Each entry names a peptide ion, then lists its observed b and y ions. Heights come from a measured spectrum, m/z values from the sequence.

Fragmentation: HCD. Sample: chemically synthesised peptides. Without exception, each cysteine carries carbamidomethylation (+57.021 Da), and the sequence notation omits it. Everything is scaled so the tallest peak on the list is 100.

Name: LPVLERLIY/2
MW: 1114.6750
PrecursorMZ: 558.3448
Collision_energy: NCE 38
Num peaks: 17
182.08 9 y1+
211.14 17 b2+
295.17 2 y2+
310.21 7 b3+
354.72 15 b6++
411.27 7 b7++
423.30 1 b4+
501.80 14 y8++
552.34 1 b5+
564.35 10 y4+
693.39 23 y5+
708.44 16 b6+
806.48 100 y6+
821.52 11 b7+
905.55 72 y7+
934.61 1 b8+
1002.60 31 y8+

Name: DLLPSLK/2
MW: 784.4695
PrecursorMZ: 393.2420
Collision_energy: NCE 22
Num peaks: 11
147.11 2 y1+
222.64 1 y4++
229.12 67 b2+
260.20 3 y2+
279.19 4 y5++
335.73 1 y6++
342.20 9 b3+
347.23 4 y3+
444.28 100 y4+
557.37 93 y5+
670.45 1 y6+

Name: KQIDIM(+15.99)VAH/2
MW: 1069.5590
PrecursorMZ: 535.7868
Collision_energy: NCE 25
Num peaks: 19
156.08 100 y1+
227.11 23 y2+
257.16 10 b2+
326.18 7 y3+
370.24 15 b3+
373.20 7 b6++
422.73 5 b7++
458.25 3 b8++
471.74 10 y8++
473.22 13 y4+
485.27 17 b4+
586.30 20 y5+
598.36 7 b5+
701.33 31 y6+
745.39 11 b6+
814.41 71 y7+
844.46 21 b7+
915.50 75 b8+
942.47 56 y8+

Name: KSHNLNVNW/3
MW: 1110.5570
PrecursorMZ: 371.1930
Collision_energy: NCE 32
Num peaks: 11
177.10 11 b3++
205.10 84 y1+
234.12 15 b4++
290.66 40 b5++
347.69 66 b6++
353.19 37 b3+
397.22 14 b7++
467.24 44 b4+
580.32 57 b5+
694.36 100 b6+
793.43 14 b7+

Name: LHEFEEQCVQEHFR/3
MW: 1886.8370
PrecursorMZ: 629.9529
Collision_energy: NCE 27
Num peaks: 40
175.12 12 y1+
230.13 6 y3++
251.15 100 b2+
294.65 2 y4++
322.19 21 y2+
328.66 1 b5++
358.68 5 y5++
380.19 30 b3+
393.18 6 b6++
408.21 8 y6++
457.21 9 b7++
459.25 26 y3+
488.23 11 y7++
527.26 6 b4+
537.22 11 b8++
552.26 6 y8++
586.76 1 b9++
588.29 36 y4+
616.78 11 y9++
650.78 2 b10++
656.30 13 b5+
681.30 16 y10++
715.31 1 b11++
716.35 74 y5+
754.83 40 y11++
783.84 3 b12++
785.35 18 b6+
815.42 42 y6+
819.35 95 y12++
857.37 1 b13++
887.88 7 y13++
913.41 16 b7+
975.45 24 y7+
1073.44 10 b8+
1103.51 6 y8+
1172.50 4 b9+
1232.55 4 y9+
1300.56 1 b10+
1361.59 2 y10+
1429.61 1 b11+

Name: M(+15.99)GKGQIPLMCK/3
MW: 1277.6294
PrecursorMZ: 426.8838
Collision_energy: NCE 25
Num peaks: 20
147.11 3 y1+
205.06 1 b2+
259.62 6 b5++
307.14 16 y2+
316.17 3 b6++
324.66 77 y5++
333.16 2 b3+
364.69 2 b7++
381.21 2 y6++
390.18 1 b4+
421.23 1 b8++
438.18 27 y3+
518.24 70 b5+
537.79 1 y9++
551.27 21 y4+
566.30 2 y10++
631.32 18 b6+
648.32 100 y5+
761.40 1 y6+
946.48 1 y8+

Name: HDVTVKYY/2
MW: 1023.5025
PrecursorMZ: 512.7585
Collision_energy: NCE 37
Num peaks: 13
182.08 32 y1+
253.09 100 b2+
345.14 29 y2+
352.16 45 b3+
422.22 19 b7++
453.21 47 b4+
473.24 12 y3+
552.28 39 b5+
572.31 2 y4+
673.36 1 y5+
680.37 9 b6+
772.42 1 y6+
887.45 2 y7+

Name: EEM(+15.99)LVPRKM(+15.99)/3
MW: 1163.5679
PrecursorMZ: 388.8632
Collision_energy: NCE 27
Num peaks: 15
166.05 7 y1+
225.63 1 y3++
274.15 78 y4++
294.15 2 y2+
323.69 66 y5++
380.23 19 y6++
406.13 4 b3+
450.25 3 y3+
453.75 34 y7++
500.27 2 b8++
518.27 5 y8++
519.21 1 b4+
547.30 100 y4+
646.37 10 y5+
759.45 3 y6+

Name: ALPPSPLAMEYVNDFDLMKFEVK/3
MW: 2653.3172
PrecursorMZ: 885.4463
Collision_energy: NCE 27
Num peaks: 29
147.11 1 y1+
185.13 2 b2+
246.18 3 y2+
282.18 1 b3+
375.22 1 y3+
447.76 1 y7++
466.27 1 b5+
505.27 1 y8++
522.29 1 y4+
563.32 1 b6+
578.81 1 y9++
636.32 1 y10++
650.39 1 y5+
693.34 1 y11++
742.88 1 y12++
781.43 1 y6+
824.41 100 y13++
888.93 1 y14++
894.51 1 y7+
954.45 1 y15++
989.97 1 y16++
1009.54 1 y8+
1095.04 2 y18++
1138.55 1 y19++
1156.61 1 y9+
1187.08 3 y20++
1235.61 4 y21++
1271.63 1 y10+
1385.68 1 y11+

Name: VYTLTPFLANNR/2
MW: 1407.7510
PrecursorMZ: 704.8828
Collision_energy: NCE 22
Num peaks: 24
175.12 1 y1+
263.14 13 b2+
289.16 1 y2+
364.19 15 b3+
403.20 3 y3+
416.23 6 y7++
466.75 5 y8++
474.24 6 y4+
477.27 7 b4+
523.29 1 y9++
573.82 6 y10++
578.32 17 b5+
587.33 2 y5+
655.35 3 y11++
675.37 1 b6+
734.39 2 y6+
822.44 1 b7+
831.45 100 y7+
932.49 28 y8+
935.52 1 b8+
1006.56 1 b9+
1045.58 8 y9+
1146.63 14 y10+
1309.69 1 y11+

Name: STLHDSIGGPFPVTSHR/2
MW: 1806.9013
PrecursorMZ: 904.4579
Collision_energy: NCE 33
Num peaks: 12
175.12 18 y1+
500.26 11 y4+
554.26 17 b5+
641.29 22 b6+
696.38 16 y6+
753.88 42 y14++
754.37 19 b7+
940.50 23 y8+
997.52 16 y9+
1054.54 100 y10+
1254.66 46 y12+
1369.69 36 y13+